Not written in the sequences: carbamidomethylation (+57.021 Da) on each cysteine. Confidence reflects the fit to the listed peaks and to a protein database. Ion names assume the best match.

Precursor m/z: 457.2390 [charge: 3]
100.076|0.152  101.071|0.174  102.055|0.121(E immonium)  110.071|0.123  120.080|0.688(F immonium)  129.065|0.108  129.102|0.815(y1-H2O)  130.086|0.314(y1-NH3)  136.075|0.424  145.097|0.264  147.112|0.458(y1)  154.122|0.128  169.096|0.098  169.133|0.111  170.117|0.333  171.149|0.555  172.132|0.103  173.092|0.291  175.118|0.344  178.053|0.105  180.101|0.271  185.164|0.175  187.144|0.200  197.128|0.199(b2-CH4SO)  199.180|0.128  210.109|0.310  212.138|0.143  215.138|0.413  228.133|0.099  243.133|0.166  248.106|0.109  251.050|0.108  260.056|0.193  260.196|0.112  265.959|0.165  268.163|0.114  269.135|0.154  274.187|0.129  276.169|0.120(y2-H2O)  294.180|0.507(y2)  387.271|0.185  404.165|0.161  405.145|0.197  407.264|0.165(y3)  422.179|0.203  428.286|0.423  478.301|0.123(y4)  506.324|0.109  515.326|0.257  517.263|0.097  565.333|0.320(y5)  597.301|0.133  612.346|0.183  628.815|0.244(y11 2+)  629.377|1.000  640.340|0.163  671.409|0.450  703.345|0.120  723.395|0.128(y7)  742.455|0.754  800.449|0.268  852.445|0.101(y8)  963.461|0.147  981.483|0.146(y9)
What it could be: {"IM[Oxidation]KEEGTSALFK": "high"}
Chemical formula: C60H100N14O20S
Precursor mass error: -0.5 ppm
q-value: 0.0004
Measured neutral mass: 1368.695 Da
Residues whose order the peaks leave open: M2-K3, G6-T7

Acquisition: Seawater sequentially filtered (10, 3, 0.2 µm); 0.2 µm filter proteins extracted, TCA precipitated, SDS-PAGE separated into 20 gel slices, in-gel trypsin digestion; label-free LC-MS/MS on Q Exactive. The sample: organism: bacterioplankton community (unclassified bacteria); material: seawater, 0.2-3 µm filter fraction (free-living bacteria); setting: coastal North Sea, 1 m depth, spring phytoplankton bloom; time: sampling day 7; time of day: 9 pm (late); fraction: gel slice 19. The enzyme used for digestion was trypsin. MS instrument: Q Exactive | fragmentation: HCD.